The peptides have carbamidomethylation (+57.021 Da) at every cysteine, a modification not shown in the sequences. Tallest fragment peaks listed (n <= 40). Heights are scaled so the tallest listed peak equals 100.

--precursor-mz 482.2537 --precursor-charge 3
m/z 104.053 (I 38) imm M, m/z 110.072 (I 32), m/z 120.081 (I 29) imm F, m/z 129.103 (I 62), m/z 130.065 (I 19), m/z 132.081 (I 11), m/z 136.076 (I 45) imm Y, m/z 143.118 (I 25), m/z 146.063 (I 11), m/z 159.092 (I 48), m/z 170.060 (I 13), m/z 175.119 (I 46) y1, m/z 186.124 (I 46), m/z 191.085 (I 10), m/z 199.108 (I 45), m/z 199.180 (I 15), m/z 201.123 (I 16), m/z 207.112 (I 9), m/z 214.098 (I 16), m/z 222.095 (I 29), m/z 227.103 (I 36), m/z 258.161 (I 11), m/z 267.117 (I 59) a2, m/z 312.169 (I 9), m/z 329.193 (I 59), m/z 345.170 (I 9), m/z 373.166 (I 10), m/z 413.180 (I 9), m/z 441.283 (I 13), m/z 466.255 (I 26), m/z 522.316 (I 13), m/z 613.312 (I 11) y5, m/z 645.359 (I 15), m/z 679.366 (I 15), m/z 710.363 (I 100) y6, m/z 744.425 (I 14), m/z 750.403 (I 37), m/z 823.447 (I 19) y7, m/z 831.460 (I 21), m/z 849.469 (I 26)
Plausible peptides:
#1 MYAAGKIPGSFFR | very likely, 90%
PTMs: none
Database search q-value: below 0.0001
Source protein: Polyribonucleotide nucleotidyltransferase (pnp, A0ABY6IDH1)

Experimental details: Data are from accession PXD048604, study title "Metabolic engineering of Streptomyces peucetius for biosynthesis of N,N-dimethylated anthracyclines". Organism: Streptomyces peucetius subsp. caesius. Biomass lysed in SDS buffer, chloroform-methanol precipitation, RapiGest, DTT/iodoacetamide, trypsin digestion, StageTip C18 desalting; nanoLC (HSS T3 C18) on Q Exactive HF, positive DDA, MaxQuant LFQ. The proteins had been digested by trypsin. MS instrument: Q Exactive HF | fragmentation: HCD.